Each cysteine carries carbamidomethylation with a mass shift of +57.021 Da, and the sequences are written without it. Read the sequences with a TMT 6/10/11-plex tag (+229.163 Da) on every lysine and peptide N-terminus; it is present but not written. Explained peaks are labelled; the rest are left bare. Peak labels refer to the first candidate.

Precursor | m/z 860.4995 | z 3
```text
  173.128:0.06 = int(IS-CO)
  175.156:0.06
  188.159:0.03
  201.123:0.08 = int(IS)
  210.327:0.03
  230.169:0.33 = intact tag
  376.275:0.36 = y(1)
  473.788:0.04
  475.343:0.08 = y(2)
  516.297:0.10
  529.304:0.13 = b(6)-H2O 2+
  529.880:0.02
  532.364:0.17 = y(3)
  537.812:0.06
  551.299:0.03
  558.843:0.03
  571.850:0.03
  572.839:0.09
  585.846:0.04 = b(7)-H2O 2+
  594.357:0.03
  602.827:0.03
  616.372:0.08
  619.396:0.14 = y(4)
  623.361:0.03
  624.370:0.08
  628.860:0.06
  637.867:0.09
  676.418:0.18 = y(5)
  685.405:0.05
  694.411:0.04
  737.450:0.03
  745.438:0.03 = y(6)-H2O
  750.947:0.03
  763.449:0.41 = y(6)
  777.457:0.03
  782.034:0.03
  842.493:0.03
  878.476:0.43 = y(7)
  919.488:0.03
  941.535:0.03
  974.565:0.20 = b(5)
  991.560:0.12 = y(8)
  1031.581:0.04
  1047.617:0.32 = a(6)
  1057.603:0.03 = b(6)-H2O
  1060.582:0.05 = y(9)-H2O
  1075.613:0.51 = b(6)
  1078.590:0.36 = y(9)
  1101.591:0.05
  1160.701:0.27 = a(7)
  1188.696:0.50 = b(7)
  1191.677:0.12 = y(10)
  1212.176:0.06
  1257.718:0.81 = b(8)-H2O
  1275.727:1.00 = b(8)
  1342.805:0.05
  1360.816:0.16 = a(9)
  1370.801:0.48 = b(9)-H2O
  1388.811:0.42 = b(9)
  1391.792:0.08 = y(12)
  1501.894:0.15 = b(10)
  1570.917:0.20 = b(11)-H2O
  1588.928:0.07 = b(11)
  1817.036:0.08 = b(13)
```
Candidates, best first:
1. TKGDNTISLISIDSGSGVK: 99%
Modifications: only the fixed ones
Theoretical neutral mass: 2578.4786 Da
Explained intensity: 86%
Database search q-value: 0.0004
From protein: Hydroxylysine kinase (Hykk, Q5U5V2)
Residues: 104-122
Taxon: Mus musculus

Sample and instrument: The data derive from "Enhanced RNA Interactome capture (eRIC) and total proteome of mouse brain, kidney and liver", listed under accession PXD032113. The sample comes from Mus musculus. The proteins were cleaved with trypsin. Instrument | Orbitrap Fusion Lumos.